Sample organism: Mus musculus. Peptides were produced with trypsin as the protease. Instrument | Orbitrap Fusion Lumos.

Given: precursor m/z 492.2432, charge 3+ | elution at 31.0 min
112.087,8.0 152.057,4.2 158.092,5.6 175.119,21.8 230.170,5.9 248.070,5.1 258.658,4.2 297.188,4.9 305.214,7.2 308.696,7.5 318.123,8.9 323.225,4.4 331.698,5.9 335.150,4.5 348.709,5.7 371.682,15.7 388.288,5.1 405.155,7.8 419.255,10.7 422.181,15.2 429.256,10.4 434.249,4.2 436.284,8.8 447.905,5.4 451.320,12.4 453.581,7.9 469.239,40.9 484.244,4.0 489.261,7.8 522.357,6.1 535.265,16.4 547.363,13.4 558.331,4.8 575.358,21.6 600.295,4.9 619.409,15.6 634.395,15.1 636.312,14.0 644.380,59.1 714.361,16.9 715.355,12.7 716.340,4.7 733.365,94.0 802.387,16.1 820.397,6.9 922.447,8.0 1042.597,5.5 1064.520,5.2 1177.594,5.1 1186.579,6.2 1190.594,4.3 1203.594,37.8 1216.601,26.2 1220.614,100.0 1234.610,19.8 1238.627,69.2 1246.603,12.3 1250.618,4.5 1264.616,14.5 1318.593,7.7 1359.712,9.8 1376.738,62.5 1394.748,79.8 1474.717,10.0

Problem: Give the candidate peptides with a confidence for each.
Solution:
1. [+304.2071]-NRS[+79.9663]PTLSC[+57.0215]R: very high

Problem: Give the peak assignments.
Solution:
112.087	immonium R-17
158.092	y1-17
175.119	y1
305.214	cleaved tag
318.123	y2-17
335.150	y2
371.682	b3^2
405.155	y3-17
419.255	b1
422.181	y3
535.265	y4
547.363	a2
558.331	b2-17
575.358	b2
636.312	y5
644.380	b3-98
714.361	a3
715.355	y6-18
716.340	y6-17
733.365	y6
802.387	y7-98
922.447	b5-18
1042.597	b7-98
1474.717	precursor

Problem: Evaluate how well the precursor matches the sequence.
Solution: Calc. m/z 492.2434, error -0.4 ppm.